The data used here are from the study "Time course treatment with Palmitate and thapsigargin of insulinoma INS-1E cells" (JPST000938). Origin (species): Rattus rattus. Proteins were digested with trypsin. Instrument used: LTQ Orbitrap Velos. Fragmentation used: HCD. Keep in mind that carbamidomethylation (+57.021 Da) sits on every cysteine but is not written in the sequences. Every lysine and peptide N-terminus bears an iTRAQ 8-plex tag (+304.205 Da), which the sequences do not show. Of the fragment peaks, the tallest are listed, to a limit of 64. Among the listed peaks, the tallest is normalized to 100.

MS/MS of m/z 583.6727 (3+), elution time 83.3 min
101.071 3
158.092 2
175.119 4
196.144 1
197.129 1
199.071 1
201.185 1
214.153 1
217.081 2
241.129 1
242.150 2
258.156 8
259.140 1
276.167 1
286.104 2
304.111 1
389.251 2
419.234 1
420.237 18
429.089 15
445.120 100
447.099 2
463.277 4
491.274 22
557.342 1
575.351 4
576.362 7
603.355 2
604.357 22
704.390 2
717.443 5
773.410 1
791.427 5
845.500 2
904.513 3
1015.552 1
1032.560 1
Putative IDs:
#1 DALIQLSESVLTR, 99%
Mods: only the fixed ones | Theoretical neutral mass: 1747.9987 Da | Error: -1.4 ppm | Share of listed intensity explained: 51% | Order not shown by the fragments: S9-V10
Fragment assignments:
b3+	604.357
b2+	491.274
b1+	420.237
y2-H2O+	258.156
a3+	576.362
y7+	791.427
b4+	717.443
y1+	175.119
y5+	575.351
a2+	463.277
Imm-Q	101.071
y8+	904.513
y3+	389.251
b5+	845.500
int. SES-H2O	286.104
int. IQ	242.150
y6+	704.390
int. SE	217.081
y1-NH3+	158.092
y7-H2O+	773.410
int. SES	304.111
int. SE-H2O	199.071
y5-H2O+	557.342
y2-NH3+	259.140
y9-NH3+	1015.552
y9+	1032.560
y2+	276.167
int. IQ-CO	214.153